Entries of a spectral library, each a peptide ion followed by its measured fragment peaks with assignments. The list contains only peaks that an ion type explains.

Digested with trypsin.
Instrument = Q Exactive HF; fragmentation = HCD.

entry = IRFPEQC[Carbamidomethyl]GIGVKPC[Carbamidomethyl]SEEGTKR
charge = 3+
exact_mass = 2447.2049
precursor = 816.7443
m/e rel_int annotation
175.119 268 y1
461.286 80 y4
532.246 205 y9++
579.789 71 b10++
596.299 99 y10++
643.365 86 b5
806.409 123 y7
811.080 73 precursor-NH3+++
811.412 120 precursor-NH3+++ M+1
966.432 155 y8
988.483 109 b8
1063.484 1000 y9
1073.556 112 a9
1101.563 100 b9
1158.571 226 b10
1191.599 86 y10
1229.653 201 a11
1257.638 361 b11
1347.685 42 y12
1385.746 116 b12
ID confidence: 0.99

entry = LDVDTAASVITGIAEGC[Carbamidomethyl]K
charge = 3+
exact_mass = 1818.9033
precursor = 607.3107
m/e rel_int annotation
129.103 370 y1-H2O
147.113 125 y1
201.122 311 a2
229.118 169 b2
307.143 196 y2
364.164 456 y3
443.211 117 b4
493.210 196 y4
564.242 1000 y5
734.347 880 y7
755.359 176 b8-H2O
773.362 178 b8
835.398 854 y8
948.489 135 y9
ID confidence: 0.99

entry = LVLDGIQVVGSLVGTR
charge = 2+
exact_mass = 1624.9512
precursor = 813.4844
m/e rel_int annotation
175.119 134 y1
185.165 495 a2
213.160 448 b2
228.134 63 int QV
229.117 82 int LD
286.140 275 int LDG
299.172 64 int GIQ
328.186 77 int VLD
333.187 167 y3
371.229 122 int LVGT
385.208 108 int VLDG
399.225 171 int LDGI
414.197 68 int DGIQ
432.258 74 y4
470.299 89 a5
498.293 164 b5
583.383 82 a6
611.374 62 b6
632.374 100 y6
689.393 768 y7
747.937 96 y15-H2O++
788.461 867 y8
887.530 597 y9
997.571 101 y10-H2O
998.570 191 y10-NH3
1015.590 1000 y10
1128.676 154 y11
1185.694 397 y12
1300.718 354 y13
1413.806 227 y14
ID confidence: 0.99

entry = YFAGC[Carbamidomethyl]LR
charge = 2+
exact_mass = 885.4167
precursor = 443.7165
m/e rel_int annotation
86.097 650 immonium L/I
112.088 16 immonium R-NH3
120.081 501 immonium F
133.043 36 immonium C(cam)
136.076 1000 immonium Y
158.092 44 y1-NH3
175.119 240 y1
271.177 35 y2-NH3
283.144 330 a2
288.204 17 y2
289.095 67 int AGC[Carbamidomethyl]
311.139 36 b2
505.254 116 y4
576.292 367 y5
723.362 86 y6
ID confidence: 0.99